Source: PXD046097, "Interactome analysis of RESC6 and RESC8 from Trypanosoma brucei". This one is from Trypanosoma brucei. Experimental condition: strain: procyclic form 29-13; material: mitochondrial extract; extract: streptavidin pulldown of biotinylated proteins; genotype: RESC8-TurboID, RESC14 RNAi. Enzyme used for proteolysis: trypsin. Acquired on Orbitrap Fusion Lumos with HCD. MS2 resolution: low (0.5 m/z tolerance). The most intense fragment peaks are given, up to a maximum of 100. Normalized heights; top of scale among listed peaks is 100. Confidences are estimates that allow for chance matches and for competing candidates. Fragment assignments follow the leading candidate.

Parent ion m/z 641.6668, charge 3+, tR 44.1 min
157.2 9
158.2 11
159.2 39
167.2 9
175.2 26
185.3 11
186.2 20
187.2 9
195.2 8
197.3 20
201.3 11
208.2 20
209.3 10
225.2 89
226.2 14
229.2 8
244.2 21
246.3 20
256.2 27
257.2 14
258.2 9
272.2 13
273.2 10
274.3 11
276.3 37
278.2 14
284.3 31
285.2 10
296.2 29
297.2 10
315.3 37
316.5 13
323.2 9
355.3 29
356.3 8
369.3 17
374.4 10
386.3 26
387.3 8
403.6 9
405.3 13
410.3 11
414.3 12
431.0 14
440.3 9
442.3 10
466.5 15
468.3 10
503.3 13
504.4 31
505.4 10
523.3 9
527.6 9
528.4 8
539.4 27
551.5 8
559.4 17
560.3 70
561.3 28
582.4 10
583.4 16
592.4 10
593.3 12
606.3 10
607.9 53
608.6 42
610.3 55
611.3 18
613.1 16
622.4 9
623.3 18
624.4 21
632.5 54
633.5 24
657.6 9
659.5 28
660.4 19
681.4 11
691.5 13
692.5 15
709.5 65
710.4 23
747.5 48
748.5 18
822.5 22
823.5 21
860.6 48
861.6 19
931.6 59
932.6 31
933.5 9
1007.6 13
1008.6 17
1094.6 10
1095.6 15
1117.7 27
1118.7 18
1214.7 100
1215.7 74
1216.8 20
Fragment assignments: 157.2 is y1-H2O+, 158.2 is y1-NH3+, 159.2 is immonium W, 175.2 is y1+, 197.3 is a2+, 225.2 is b2+, 276.3 is y2+, 278.2 is b3-H2O+, 296.2 is b3+, 355.3 is b7++, 405.3 is y3+, 410.3 is b4+, 431.0 is y7++, 466.5 is y8++, 504.4 is y4+, 505.4 is y4+ isotope, 539.4 is b5+, 559.4 is y9++, 582.4 is a6+, 592.4 is b6-H2O+, 607.9 is y10++, 610.3 is b6+, 611.3 is b6+ isotope, 632.5 is y5+, 633.5 is y5+ isotope, 657.6 is y11++, 691.5 is b7-H2O+, 709.5 is b7+, 710.4 is b7+ isotope, 747.5 is y6+, 748.5 is y6+ isotope, 860.6 is y7+, 861.6 is y7+ isotope, 931.6 is y8+, 932.6 is y8+ isotope, 1117.7 is y9+, 1118.7 is y9+ isotope, 1214.7 is y10+, 1215.7 is y10+ isotope
Suggested sequence: SHANEAVPWALDKVETR
Match probability: 99%
Competing matches: none found
Chemical formula: C84H131N25O27; Calculated mass: 1921.9646 Da; Precursor mass error: +7.2 ppm; Explained intensity: 56%; Cleavages seen: 15 of 16; Protein match: Dynein heavy chain, putative (Tb03.27F10.490, Q57WX6); Organism: Trypanosoma brucei; Measured neutral mass: 1921.979 Da; Order not fixed by the main ion series: S1-H2